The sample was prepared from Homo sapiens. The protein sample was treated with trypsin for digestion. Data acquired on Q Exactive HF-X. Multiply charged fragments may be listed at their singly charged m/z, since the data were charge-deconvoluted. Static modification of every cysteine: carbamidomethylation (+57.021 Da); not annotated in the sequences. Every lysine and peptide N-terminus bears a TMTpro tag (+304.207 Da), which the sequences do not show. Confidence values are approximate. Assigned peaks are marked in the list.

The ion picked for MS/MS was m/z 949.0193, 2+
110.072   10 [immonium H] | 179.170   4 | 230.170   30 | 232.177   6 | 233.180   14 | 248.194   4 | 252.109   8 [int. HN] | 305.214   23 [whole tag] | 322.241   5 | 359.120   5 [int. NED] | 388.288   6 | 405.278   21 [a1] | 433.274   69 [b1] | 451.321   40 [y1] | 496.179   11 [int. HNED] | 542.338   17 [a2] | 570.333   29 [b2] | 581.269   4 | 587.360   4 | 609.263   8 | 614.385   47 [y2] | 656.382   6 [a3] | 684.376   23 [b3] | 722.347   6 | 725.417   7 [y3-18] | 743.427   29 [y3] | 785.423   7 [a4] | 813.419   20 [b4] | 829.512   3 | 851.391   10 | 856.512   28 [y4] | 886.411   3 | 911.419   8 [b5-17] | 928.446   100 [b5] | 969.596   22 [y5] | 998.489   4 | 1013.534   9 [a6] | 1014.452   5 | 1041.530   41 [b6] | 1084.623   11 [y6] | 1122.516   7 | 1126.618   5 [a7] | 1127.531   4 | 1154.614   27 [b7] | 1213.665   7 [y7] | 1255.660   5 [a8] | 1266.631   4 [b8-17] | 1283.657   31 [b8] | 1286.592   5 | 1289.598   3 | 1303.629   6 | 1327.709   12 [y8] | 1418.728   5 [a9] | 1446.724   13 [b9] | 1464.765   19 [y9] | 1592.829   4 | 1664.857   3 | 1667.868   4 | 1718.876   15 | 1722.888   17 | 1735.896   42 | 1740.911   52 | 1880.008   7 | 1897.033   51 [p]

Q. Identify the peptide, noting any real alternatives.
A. QHNEDILEYK
How sure: 99%

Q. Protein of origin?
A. NADH dehydrogenase [ubiquinone] 1 subunit C1, mitochondrial (NDUFC1, O43677), residues 61 to 70.

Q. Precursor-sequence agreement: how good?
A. The theoretical value, m/z 949.0192, yields a relative error of +0.1 ppm.

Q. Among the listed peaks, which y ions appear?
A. y1, y2, y3, y4, y5, y6, y7, y8 and y9.

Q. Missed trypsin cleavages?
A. No, none.